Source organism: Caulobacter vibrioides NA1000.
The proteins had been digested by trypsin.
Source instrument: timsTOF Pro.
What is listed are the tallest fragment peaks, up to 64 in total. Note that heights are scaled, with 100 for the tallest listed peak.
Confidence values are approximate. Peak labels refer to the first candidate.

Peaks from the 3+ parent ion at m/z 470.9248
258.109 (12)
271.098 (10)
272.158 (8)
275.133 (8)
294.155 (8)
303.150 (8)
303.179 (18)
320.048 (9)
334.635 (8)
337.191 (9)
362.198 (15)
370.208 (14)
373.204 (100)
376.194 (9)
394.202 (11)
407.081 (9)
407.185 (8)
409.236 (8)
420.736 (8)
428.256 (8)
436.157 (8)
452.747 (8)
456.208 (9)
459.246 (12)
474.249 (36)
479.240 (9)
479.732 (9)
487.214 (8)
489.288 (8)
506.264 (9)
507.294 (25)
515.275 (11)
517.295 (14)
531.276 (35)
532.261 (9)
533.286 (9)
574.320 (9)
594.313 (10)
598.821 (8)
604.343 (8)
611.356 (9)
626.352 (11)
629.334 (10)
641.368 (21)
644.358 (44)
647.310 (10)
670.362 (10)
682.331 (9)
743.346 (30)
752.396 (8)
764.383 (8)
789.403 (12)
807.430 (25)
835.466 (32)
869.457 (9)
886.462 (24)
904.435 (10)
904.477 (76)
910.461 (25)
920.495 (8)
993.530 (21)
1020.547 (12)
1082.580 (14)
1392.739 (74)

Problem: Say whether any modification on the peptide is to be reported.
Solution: Modifications to report: none.

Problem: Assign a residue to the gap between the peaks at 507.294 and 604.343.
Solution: Between the peaks lies a gap of 97.049, matching proline (P), for which the residue mass is 97.053.

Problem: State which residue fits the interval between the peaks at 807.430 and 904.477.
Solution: Here the gap is 97.047, a match for proline (P) with its residue mass of 97.053.

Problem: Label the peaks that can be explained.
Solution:
ion	m/z
y3	373.204
y4	474.249
y5	531.276
y6	644.358
y7	807.430
y8	904.477
y8++	452.747
b4	507.294
b5	604.343
y6-H2O	626.352
y7-H2O	789.403
y8-H2O	886.462
b4-H2O	489.288
b8-NH3	920.495
b9-H2O	1020.547
internal LGT	272.158

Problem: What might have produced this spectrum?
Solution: KSYKPYLGTPEK
Match probability: 99%

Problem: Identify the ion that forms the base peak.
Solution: m/z 373.204 corresponds to y3, i.e. the last 3 residues (PEK), charge 1+.

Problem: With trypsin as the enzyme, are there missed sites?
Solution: 1 missed, following K1.

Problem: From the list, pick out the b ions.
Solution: b4 and b5.

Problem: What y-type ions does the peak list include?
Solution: y3, y4, y5, y6, y7 and y8.